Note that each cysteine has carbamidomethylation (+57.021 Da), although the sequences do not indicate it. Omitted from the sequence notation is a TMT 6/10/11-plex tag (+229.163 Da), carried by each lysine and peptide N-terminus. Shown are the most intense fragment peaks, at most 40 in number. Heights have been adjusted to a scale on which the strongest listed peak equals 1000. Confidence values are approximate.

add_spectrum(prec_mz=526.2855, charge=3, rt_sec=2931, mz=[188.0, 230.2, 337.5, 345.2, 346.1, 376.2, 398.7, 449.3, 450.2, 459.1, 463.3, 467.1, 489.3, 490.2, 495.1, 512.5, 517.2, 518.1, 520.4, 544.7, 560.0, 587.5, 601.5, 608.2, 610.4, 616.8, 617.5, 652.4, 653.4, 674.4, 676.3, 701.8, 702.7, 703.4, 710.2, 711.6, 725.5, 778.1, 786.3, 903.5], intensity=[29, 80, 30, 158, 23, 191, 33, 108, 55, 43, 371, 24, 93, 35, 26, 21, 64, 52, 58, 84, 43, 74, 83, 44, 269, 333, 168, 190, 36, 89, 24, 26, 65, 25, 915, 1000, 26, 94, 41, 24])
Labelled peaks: -
Proposed peptides: no confident match
Measured neutral mass: 1575.835 Da

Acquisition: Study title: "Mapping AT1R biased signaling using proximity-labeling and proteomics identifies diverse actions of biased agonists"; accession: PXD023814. The analysed material came from Homo sapiens. Recorded for this sample: material: cells (streptavidin-enriched proximity-labeled proteins); genotype: doxycycline-inducible AT1R-APEX overexpression; extract: biotin-streptavidin enrichment; method: TMT multiplexed labeling, Orbitrap. The digesting enzyme was trypsin. Method used for fragmentation: CID. MS2 resolution: low (0.5 m/z tolerance).